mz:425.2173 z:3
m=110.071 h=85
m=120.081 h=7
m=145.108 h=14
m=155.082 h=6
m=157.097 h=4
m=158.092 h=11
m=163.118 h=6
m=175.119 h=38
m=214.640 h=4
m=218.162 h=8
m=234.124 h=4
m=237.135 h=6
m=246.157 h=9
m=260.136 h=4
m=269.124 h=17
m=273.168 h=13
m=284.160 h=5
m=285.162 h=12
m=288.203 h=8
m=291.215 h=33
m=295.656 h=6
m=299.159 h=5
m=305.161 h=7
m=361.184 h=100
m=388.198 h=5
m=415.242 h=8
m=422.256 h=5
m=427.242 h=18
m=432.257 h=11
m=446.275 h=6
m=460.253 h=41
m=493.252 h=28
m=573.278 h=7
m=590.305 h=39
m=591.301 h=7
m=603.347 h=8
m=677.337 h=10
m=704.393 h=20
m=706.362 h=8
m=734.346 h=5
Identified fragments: 110.071 -> Imm-H, 120.081 -> Imm-F, 145.108 -> intact tag, 155.082 -> int(PG), 158.092 -> y1-NH3, 175.119 -> y1, 218.162 -> a1, 237.135 -> int(VH), 246.157 -> b1, 269.124 -> int(PGN), 295.656 -> y5(2+), 299.159 -> b4(2+), 305.161 -> y2-NH3, 361.184 -> b2, 432.257 -> a3, 460.253 -> b3, 493.252 -> y4, 573.278 -> y5-NH3, 590.305 -> y5, 677.337 -> y6
Top candidate: [iTRAQ4plex]-TDVHSPGNFR (0.99)
Formula: C52[13C]3H84N17[15N]O17 | Calculated monoisotopic mass: 1272.6333 Da | Precursor mass error: -2.5 ppm | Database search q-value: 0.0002 | Taxon: Mus musculus | Order not fixed by the main ion series: G7-F9

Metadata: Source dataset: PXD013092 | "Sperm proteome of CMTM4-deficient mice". Source species: Mus musculus. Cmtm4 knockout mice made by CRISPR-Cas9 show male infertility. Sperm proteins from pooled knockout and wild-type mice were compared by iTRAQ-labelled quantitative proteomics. Sample conditions: material: sperm; itraq mix: Cmtm4 knockout and wild type. For digestion, trypsin was used. Instrument of acquisition: Q Exactive.